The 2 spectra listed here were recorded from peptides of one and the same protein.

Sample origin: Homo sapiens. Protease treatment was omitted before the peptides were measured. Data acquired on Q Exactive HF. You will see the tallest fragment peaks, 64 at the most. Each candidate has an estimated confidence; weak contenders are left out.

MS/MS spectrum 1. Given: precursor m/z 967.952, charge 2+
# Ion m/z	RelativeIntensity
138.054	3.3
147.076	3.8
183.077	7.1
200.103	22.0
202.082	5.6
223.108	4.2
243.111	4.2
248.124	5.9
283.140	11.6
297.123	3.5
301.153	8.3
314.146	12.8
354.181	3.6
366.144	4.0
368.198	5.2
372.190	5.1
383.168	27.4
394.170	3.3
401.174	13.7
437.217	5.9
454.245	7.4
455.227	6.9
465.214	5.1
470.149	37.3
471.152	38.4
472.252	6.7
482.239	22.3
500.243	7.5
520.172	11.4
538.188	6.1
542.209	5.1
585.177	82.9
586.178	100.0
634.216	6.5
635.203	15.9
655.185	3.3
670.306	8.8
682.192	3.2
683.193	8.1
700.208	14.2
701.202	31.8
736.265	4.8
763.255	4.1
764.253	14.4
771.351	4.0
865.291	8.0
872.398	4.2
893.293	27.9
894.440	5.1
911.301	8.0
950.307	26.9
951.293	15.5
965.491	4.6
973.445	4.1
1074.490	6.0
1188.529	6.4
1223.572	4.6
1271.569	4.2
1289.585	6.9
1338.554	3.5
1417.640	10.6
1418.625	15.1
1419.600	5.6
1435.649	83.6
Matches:
1. AQNSVPDEEAKTTTTNTQ: 0.99
Annotation:
147.076 y1
183.077 b2-NH3
200.103 b2
248.124 y2
283.140 int(NSV-H2O)
297.123 b3-NH3
301.153 int(NSV)
314.146 b3
383.168 b4-H2O
401.174 b4
472.252 a5
482.239 b5-H2O
500.243 b5
542.209 int(PDEEA)
670.306 int(PDEEAK)
894.440 y8
965.491 y9
1223.572 y11
1417.640 y13-H2O
1418.625 y13-NH3
1435.649 y13

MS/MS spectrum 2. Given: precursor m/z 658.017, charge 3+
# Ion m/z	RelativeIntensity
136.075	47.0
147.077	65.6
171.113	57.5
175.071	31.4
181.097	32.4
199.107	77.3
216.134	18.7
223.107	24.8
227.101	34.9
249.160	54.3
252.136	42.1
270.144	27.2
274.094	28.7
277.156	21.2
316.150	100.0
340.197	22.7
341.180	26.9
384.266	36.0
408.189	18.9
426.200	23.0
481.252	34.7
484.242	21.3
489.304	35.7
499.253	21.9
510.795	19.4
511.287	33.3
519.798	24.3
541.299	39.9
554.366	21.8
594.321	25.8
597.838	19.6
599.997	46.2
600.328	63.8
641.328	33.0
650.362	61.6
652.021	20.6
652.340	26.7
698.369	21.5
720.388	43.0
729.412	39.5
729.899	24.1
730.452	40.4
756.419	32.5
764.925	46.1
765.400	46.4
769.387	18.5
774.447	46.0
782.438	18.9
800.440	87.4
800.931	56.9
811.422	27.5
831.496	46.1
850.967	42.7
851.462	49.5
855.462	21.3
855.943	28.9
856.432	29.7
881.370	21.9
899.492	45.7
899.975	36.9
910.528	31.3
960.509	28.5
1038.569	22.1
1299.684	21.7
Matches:
1. SSPTAAGTPNKETAGLKVGVS: 0.99
Annotation:
147.077 a2
175.071 b2
252.136 int(PTA-H2O)
270.144 int(PTA)
340.197 int(PNK)
341.180 int(PTAA)
384.266 int(KVGV)
426.200 b5-H2O
489.304 y5
499.253 int(PTAAGT)
599.997 y19+++
600.328 y19+++ iso1
641.328 int(PNKETA)
650.362 y13++
652.021 prec-H2O+++
652.340 prec-NH3+++
720.388 y15-H2O++
729.412 y15++
730.452 y8
756.419 y16-NH3++
764.925 y16++
800.440 y17++
800.931 y17++ iso1
831.496 y9
850.967 y18++
851.462 y18++ iso1
855.943 b18++
856.432 b18++ iso1
899.492 y19++

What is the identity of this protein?
Caldesmon (CALD1, Q05682).

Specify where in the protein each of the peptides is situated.
AQNSVPDEEAKTTTTNTQ (70-87), SSPTAAGTPNKETAGLKVGVS (723-743).

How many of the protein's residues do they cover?
Coverage = 39/793 residues = 5%.